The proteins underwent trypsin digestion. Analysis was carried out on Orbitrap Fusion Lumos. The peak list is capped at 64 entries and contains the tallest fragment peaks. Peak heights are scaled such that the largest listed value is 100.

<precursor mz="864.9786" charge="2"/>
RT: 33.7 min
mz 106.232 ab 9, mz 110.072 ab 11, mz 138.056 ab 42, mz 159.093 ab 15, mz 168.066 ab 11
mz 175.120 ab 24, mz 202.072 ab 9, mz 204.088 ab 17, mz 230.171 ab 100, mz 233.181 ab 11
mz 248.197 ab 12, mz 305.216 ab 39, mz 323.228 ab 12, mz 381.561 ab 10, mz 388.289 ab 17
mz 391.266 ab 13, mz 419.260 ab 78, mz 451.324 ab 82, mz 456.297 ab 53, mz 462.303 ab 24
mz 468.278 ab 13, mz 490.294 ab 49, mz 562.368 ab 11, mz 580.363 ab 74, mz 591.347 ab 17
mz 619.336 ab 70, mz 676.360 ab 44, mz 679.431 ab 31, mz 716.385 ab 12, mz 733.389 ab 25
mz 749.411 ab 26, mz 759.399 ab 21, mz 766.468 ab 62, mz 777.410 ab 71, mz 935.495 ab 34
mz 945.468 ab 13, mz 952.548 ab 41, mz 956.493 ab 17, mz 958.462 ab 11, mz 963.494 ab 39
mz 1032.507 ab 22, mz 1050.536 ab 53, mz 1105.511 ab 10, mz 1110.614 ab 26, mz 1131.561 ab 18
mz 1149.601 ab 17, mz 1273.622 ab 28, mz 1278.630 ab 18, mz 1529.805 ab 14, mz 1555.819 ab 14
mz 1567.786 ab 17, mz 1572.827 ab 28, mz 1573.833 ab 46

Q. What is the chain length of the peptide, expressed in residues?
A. 10 residues.

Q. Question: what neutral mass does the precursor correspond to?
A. 1727.943 Da, found by subtracting 1.00728 from the m/z and multiplying the difference by 2.

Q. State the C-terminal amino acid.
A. It is lysine (K).

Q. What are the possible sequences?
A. (tmtpro)-NAEGTWSVEK(tmtpro)
Confidence: 99%
Other candidates: none close

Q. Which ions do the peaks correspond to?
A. [(159.09, "W immonium"), (305.22, "tag ion"), (391.27, "a1"), (419.26, "b1"), (451.32, "y1"), (462.30, "a2"), (490.29, "b2"), (580.36, "y2"), (591.35, "a3"), (619.34, "b3"), (676.36, "b4"), (679.43, "y3"), (749.41, "a5"), (759.40, "b5-H2O"), (766.47, "y4"), (777.41, "b5"), (935.50, "a6"), (945.47, "b6-H2O"), (952.55, "y5"), (963.49, "b6"), (1032.51, "b7-H2O"), (1050.54, "b7"), (1110.61, "y7"), (1131.56, "b8-H2O"), (1149.60, "b8"), (1278.63, "b9")]

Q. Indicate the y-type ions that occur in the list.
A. y1, y2, y3, y4, y5 and y7.

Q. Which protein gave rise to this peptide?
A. Methanethiol oxidase (Selenbp1, P17563), residues 280 to 289.